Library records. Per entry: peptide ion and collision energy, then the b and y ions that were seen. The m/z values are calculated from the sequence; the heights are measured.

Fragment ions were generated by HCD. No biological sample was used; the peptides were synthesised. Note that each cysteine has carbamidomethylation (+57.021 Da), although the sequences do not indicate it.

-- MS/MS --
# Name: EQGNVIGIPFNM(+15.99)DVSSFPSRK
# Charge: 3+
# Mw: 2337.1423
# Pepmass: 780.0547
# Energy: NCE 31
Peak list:
Peak: 147.113 / 5 y1
Peak: 258.108 / 2 b2
Peak: 429.173 / 2 b4
Peak: 487.299 / 17 y4
Peak: 528.241 / 2 b5
Peak: 634.367 / 4 y5
Peak: 642.306 / 2 y11++
Peak: 715.840 / 3 y12++
Peak: 721.399 / 5 y6
Peak: 764.367 / 100 y13++
Peak: 808.431 / 16 y7
Peak: 820.909 / 5 y14++
Peak: 849.419 / 14 y15++
Peak: 905.961 / 14 y16++
Peak: 907.500 / 7 y8
Peak: 908.484 / 2 b9
Peak: 1022.527 / 8 y9
Peak: 1169.562 / 2 y10
Peak: 1283.605 / 6 y11
Peak: 1430.673 / 2 y12
Peak: 1527.726 / 13 y13

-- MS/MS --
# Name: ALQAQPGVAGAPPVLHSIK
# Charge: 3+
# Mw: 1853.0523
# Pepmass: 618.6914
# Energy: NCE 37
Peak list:
Peak: 147.113 / 29 y1
Peak: 185.128 / 10 b2
Peak: 260.197 / 10 y2
Peak: 313.187 / 22 b3
Peak: 347.229 / 10 y3
Peak: 384.224 / 7 b4
Peak: 397.250 / 13 y7++
Peak: 445.777 / 34 y8++
Peak: 484.288 / 25 y4
Peak: 512.283 / 7 b5
Peak: 545.324 / 4 y11++
Peak: 597.372 / 15 y5
Peak: 666.357 / 5 b7
Peak: 671.896 / 7 y14++
Peak: 765.425 / 6 b8
Peak: 793.493 / 30 y7
Peak: 890.546 / 100 y8
Peak: 961.583 / 8 y9
Peak: 1018.604 / 25 y10
Peak: 1089.641 / 25 y11
Peak: 1245.731 / 5 y13
Peak: 1342.784 / 4 y14

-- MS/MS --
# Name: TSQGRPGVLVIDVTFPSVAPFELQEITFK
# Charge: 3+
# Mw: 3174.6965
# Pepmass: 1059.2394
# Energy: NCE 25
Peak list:
Peak: 189.087 / 3 b2
Peak: 294.181 / 8 y2
Peak: 317.146 / 4 b3
Peak: 374.167 / 11 b4
Peak: 395.229 / 20 y3
Peak: 448.751 / 14 b9++
Peak: 498.285 / 34 b10++
Peak: 508.313 / 10 y4
Peak: 530.268 / 23 b5
Peak: 554.827 / 21 b11++
Peak: 612.341 / 63 b12++
Peak: 626.335 / 28 y10++
Peak: 637.356 / 10 y5
Peak: 661.875 / 25 b13++
Peak: 712.399 / 25 b14++
Peak: 765.414 / 13 y6
Peak: 783.411 / 16 b8
Peak: 785.933 / 11 b15++
Peak: 803.430 / 34 y14++
Peak: 834.459 / 3 b16++
Peak: 876.964 / 14 y15++
Peak: 877.975 / 21 b17++
Peak: 878.498 / 22 y7
Peak: 896.495 / 22 b9
Peak: 963.028 / 2 b19++
Peak: 995.563 / 39 b10
Peak: 1007.541 / 8 y8
Peak: 1108.647 / 21 b11
Peak: 1154.609 / 8 y9
Peak: 1223.674 / 25 b12
Peak: 1251.662 / 100 y10
Peak: 1322.699 / 57 y11
Peak: 1323.725 / 83 y24++
Peak: 1421.767 / 7 y12
Peak: 1423.790 / 25 b14
Peak: 1508.800 / 9 y13
Peak: 1570.859 / 35 b15
Peak: 1605.852 / 65 y14
Peak: 1752.921 / 5 y15
Peak: 1754.944 / 6 b17

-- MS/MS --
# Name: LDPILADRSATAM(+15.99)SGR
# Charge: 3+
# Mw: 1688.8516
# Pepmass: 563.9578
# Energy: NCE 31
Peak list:
Peak: 175.119 / 1 y1
Peak: 229.118 / 8 b2
Peak: 233.608 / 1 y4++
Peak: 269.126 / 1 y5++
Peak: 319.172 / 1 y3
Peak: 319.650 / 1 y6++
Peak: 326.171 / 3 b3
Peak: 439.255 / 1 b4
Peak: 466.208 / 1 y4
Peak: 476.735 / 7 y9++
Peak: 534.249 / 5 y10++
Peak: 537.245 / 1 y5
Peak: 552.339 / 1 b5
Peak: 569.767 / 27 y11++
Peak: 626.309 / 100 y12++
Peak: 638.293 / 2 y6
Peak: 682.851 / 30 y13++
Peak: 731.378 / 51 y14++
Peak: 788.891 / 6 y15++
Peak: 796.362 / 1 y8

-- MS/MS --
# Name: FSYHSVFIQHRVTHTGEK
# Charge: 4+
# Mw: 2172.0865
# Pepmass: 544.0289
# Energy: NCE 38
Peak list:
Peak: 147.113 / 100 y1
Peak: 333.177 / 34 y3
Peak: 434.225 / 41 y4
Peak: 468.239 / 12 b11+++
Peak: 532.783 / 22 y9++
Peak: 571.283 / 22 y5
Peak: 592.648 / 44 y15+++
Peak: 596.813 / 36 y10++
Peak: 653.355 / 27 y11++
Peak: 672.331 / 17 y6
Peak: 676.334 / 18 b17+++
Peak: 726.889 / 29 y12++
Peak: 776.423 / 17 y13++
Peak: 819.939 / 50 y14++
Peak: 888.469 / 12 y15++

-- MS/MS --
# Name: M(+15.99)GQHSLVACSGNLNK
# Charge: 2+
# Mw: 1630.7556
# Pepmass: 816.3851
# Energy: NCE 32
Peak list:
Peak: 147.113 / 28 y1
Peak: 205.064 / 10 b2
Peak: 261.156 / 90 y2
Peak: 333.123 / 38 b3
Peak: 374.240 / 27 y3
Peak: 385.187 / 4 b7++
Peak: 420.705 / 9 b8++
Peak: 470.182 / 48 b4
Peak: 488.283 / 13 y4
Peak: 500.721 / 4 b9++
Peak: 544.237 / 3 b10++
Peak: 545.304 / 23 y5
Peak: 557.214 / 39 b5
Peak: 572.747 / 3 b11++
Peak: 629.769 / 15 b12++
Peak: 632.336 / 34 y6
Peak: 650.327 / 50 y12++
Peak: 670.298 / 50 b6
Peak: 686.311 / 21 b13++
Peak: 714.357 / 4 y13++
Peak: 742.867 / 14 y14++
Peak: 769.366 / 89 b7
Peak: 792.367 / 42 y7
Peak: 840.403 / 55 b8
Peak: 863.404 / 100 y8
Peak: 962.472 / 59 y9
Peak: 1000.434 / 18 b9
Peak: 1075.556 / 43 y10
Peak: 1087.466 / 9 b10
Peak: 1144.487 / 12 b11
Peak: 1162.589 / 85 y11
Peak: 1258.530 / 30 b12
Peak: 1299.647 / 36 y12
Peak: 1371.614 / 16 b13
Peak: 1485.657 / 6 b14

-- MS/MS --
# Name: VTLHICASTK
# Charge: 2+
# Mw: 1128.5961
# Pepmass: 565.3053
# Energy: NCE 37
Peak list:
Peak: 147.113 / 86 y1
Peak: 201.123 / 46 b2
Peak: 248.160 / 37 y2
Peak: 335.193 / 12 y3
Peak: 406.230 / 14 y4
Peak: 408.705 / 100 y7++
Peak: 451.266 / 36 b4
Peak: 564.350 / 11 b5
Peak: 566.260 / 98 y5
Peak: 679.344 / 83 y6
Peak: 816.403 / 46 y7